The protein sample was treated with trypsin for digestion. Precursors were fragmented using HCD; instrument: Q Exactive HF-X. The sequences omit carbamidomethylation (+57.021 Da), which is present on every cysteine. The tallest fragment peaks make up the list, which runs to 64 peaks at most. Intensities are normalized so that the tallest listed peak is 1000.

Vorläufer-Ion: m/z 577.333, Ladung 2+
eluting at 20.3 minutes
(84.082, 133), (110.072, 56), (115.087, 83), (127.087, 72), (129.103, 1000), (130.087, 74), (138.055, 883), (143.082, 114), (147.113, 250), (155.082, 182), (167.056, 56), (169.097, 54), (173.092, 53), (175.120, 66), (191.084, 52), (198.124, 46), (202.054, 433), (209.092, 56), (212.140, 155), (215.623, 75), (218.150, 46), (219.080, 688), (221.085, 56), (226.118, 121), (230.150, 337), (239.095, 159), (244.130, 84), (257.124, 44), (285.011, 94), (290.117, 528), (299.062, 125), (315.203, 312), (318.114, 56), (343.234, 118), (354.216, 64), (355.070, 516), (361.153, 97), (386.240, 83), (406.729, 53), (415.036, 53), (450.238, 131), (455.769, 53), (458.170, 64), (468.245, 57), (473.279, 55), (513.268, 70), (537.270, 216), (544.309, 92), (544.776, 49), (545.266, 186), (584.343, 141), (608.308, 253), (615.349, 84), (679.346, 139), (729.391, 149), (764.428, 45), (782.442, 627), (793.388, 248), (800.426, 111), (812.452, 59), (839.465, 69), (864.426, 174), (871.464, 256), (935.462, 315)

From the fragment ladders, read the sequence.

The precursor m/z of 577.333 at charge 2+ translates to a neutral mass of 1152.651 Da.

y series, read from the C-terminus, beginning at water plus a proton (19.018):
y1 147.113: +128.095 = K
y2 218.150: +71.037 = A
y3 315.203: +97.053 = P
y4 386.240: +71.037 = A
y6 584.343: +198.103 = a gap (could be P + T, in either order)
y8 782.442: +198.099 = a gap (could be P + T, in either order)
From: last y ion; to: whole peptide (MH+); difference: 371.22 = a gap (residues unknown)

In the b series, reading runs from the N-terminus and begins at a proton (1.007):
b2 143.082: +142.075 = possibly A + A
b3 244.130: +101.048 = T
b? 839.465: +595.335 = a gap (residues unknown)
Subtract the last b ion from the whole peptide (MH+, less water): 296.18 = a gap (residues unknown)

b 244.130 plus y 782.442 differs from the neutral mass plus two protons by 128.09 = K

Sequence with mass gaps: {142.075}TK{198.099}{198.103}APAK.

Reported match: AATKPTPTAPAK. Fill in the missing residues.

142.075 Da is AA, whose residues add up to 142.074.
198.099 Da is PT, whose residues add up to 198.100.
198.103 Da is PT, whose residues add up to 198.100.
Total: 1152.650 Da calculated, 1152.651 Da from the precursor.

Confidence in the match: confident, 99%
Fragment ions:
ion	m/z
y1	147.113
y2	218.150
y3	315.203
y4	386.240
y6	584.343
y8	782.442
y9++	455.769
b2	143.082
b3	244.130
b9	839.465
y1-H2O	129.103
y1-NH3	130.087
y8-H2O	764.428
b3-H2O	226.118
b4-H2O	354.216
a2	115.087
Imm-K-NH3	84.082